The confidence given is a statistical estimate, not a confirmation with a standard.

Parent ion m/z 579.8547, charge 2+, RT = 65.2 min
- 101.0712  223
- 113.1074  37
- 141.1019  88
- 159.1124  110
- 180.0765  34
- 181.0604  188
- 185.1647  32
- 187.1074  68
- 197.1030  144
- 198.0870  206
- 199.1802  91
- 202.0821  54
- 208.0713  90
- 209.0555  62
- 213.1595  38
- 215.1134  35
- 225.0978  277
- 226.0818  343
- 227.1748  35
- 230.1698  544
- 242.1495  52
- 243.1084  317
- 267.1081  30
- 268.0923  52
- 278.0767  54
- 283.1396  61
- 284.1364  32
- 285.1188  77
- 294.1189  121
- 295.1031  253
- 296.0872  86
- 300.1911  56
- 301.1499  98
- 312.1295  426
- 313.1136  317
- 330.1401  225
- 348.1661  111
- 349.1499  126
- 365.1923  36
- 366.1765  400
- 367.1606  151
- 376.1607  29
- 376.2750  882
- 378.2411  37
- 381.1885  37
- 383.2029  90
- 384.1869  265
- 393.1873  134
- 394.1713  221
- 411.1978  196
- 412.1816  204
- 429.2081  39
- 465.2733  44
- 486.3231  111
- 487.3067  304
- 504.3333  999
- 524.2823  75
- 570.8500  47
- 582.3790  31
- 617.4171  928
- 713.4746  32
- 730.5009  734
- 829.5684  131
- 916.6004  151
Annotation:
376.2750: y_1
504.3333: y_2
617.4171: y_3
730.5009: y_4
829.5684: y_5
916.6004: y_6
243.1084: b_2
330.1401: b_3
429.2081: b_4
486.3231: y_2-H2O
487.3067: y_2-NH3
713.4746: y_4-NH3
225.0978: b_2-H2O
226.0818: b_2-NH3
312.1295: b_3-H2O
313.1136: b_3-NH3
411.1978: b_4-H2O
412.1816: b_4-NH3
524.2823: b_5-H2O
101.0712: a_1
215.1134: a_2
570.8500: parent-H2O^2+
159.1124: int(SV-CO)
185.1647: int(VL-CO)
187.1074: int(SV)
199.1802: int(LL-CO)
202.0821: int(NS)
213.1595: int(VL)
227.1748: int(LL)
242.1495: int(LQ)
283.1396: int(NSV-H2O)
300.1911: int(SVL)
301.1499: int(NSV)
230.1698: intact tag
First choice: QNSVLLQK(tmt) (0.99)
Modifications: a TMT 6/10/11-plex tag on K8
Calculated monoisotopic mass: 1157.6971 Da
Share of listed intensity explained: 72%
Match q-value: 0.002
Taxon: Mus musculus
Observed mass: 1157.695 Da
Order not shown by the fragments: Q1-N2

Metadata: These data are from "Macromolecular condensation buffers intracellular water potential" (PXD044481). The analysed material came from Mus musculus. Proteins were digested with trypsin. Fragmentation was carried out by HCD, with Q Exactive as the instrument.